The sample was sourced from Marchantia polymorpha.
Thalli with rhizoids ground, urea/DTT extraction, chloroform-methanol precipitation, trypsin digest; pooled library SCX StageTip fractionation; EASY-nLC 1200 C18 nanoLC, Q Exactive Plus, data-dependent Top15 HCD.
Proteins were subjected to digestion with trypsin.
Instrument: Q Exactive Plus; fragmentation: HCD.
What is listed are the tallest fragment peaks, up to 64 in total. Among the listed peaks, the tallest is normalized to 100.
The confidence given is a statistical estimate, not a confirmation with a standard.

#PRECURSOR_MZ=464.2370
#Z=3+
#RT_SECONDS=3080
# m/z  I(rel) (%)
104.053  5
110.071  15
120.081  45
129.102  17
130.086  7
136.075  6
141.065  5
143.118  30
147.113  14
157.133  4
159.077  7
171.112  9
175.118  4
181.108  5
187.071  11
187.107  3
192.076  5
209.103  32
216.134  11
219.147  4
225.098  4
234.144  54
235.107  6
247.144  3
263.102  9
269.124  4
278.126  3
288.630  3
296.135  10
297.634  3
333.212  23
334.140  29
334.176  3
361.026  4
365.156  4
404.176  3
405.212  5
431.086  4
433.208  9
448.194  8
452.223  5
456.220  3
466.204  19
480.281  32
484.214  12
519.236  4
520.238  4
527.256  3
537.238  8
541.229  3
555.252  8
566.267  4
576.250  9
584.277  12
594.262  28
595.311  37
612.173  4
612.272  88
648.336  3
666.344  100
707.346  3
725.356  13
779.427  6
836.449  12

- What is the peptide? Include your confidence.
  AHSSTAGIADFVSK
Chance of being right: 99%

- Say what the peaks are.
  [(110.071, "Imm-H"), (120.081, "Imm-F"), (129.102, "y1-H2O"), (130.086, "y1-NH3"), (143.118, "int GI-CO"), (147.113, "y1"), (159.077, "int AD-CO"), (171.112, "int GI"), (181.108, "a2"), (187.071, "int AD"), (187.107, "int VS"), (209.103, "b2"), (216.134, "y2-H2O"), (219.147, "int FV-CO"), (225.098, "int HS"), (234.144, "y2"), (235.107, "int DF-CO"), (247.144, "int FV"), (263.102, "int DF"), (269.124, "b6-H2O++"), (278.126, "b6++"), (296.135, "b3"), (297.634, "b7-H2O++"), (333.212, "y3"), (334.140, "int ADF"), (334.176, "int FVS"), (365.156, "b4-H2O"), (433.208, "int ADFV"), (456.220, "a5"), (466.204, "b5-H2O"), (480.281, "y4"), (484.214, "b5"), (527.256, "a6"), (537.238, "b6-H2O"), (555.252, "b6"), (584.277, "a7"), (594.262, "b7-H2O"), (595.311, "y5"), (612.272, "b7"), (648.336, "y6-H2O"), (666.344, "y6"), (707.346, "b8-H2O"), (725.356, "b8"), (779.427, "y7"), (836.449, "y8")]

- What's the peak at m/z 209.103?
  Identity of m/z 209.103: b2 - the first 2 residues (AH), charge 1+.

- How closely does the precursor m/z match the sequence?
  m/z (calc) = 464.2369; error = +0.2 ppm.

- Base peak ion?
  m/z 666.344 corresponds to y6, i.e. the last 6 residues (ADFVSK), charge 1+.